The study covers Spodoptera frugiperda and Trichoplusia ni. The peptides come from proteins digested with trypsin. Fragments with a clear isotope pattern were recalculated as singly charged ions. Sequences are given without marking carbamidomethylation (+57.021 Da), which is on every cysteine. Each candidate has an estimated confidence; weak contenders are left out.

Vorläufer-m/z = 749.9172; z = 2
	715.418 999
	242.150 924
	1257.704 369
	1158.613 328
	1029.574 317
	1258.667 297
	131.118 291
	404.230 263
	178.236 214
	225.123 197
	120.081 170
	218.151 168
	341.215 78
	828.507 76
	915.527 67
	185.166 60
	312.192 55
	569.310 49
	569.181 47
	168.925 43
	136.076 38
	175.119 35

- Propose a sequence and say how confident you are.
  1. LQVENSLPTLWAK - 99%

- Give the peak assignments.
  y2 218.151, y3 404.230, y6 715.418, y7 828.507, y8 915.527, y9 1029.574, y10 1158.613, y11 1257.704, b2 242.150, b3 341.215, b2-NH3 225.123, internal LPT 312.192, internal PTLWA 569.310

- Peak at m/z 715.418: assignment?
  m/z 715.418 is due to y6, that is, the last 6 residues (PTLWAK), charge 1+.

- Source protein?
  Uncharacterized protein LOC113505497 isoform X1 (LOC113505497, A0A7E5WUS8, Trichoplusia ni), residues 1308 to 1320.